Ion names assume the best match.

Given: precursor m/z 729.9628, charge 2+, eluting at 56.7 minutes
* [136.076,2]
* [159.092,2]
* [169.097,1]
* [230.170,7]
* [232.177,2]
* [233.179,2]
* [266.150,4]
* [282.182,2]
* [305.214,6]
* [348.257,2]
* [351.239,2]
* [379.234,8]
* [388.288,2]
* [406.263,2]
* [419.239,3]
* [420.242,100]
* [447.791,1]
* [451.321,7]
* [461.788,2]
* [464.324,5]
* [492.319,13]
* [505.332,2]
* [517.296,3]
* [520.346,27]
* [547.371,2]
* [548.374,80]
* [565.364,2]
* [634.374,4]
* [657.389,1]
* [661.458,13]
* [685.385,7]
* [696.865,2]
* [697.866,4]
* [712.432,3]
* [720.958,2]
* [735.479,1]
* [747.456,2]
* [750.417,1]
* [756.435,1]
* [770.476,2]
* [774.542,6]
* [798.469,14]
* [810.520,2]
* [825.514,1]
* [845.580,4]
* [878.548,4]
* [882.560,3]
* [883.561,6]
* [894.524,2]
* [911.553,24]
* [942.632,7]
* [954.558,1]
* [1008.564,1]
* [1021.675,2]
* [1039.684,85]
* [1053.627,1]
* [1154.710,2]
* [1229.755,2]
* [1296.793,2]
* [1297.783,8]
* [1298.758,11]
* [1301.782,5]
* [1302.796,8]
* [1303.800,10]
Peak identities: {"y1 +K(+304.21)": 451.321, "y2 +P": 548.374, "y3 +L": 661.458, "y4 +L": 774.542, "y5 +A": 845.580, "y6 +P": 942.632, "y7 +P": 1039.684, "y7++": 520.346, "b1 +(+304.21)-D": 420.242, "b2 +P": 517.296, "b4 +PA": 685.385, "b5 +L": 798.469, "b6 +L": 911.553, "a4": 657.389, "a5": 770.476, "a6": 883.561, "p-H2O++": 720.958, "PA internal": 169.097, "PPA internal": 266.150, "PAL internal": 282.182, "PPAL internal": 379.234, "PPALL internal": 492.319, "whole tag": 305.214}
Best match: (+304.21)-DPPALLPK(+304.21) - 99%
Modified residues: a TMTpro tag on the N-terminus and a TMTpro tag on K8
Error: +0.5 ppm
Cleavages seen: 7 of 7
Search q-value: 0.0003
Precursor neutral mass: 1457.911 Da

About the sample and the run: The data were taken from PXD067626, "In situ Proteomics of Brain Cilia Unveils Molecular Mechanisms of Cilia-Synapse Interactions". Source species: Mus musculus. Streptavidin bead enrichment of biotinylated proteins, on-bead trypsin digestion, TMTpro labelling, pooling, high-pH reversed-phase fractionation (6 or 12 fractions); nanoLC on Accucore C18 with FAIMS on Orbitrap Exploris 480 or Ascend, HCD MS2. Sample conditions: extract: streptavidin-enriched biotinylated proteins; fraction: fraction 7. Digestion enzyme: trypsin. Fragmented using HCD.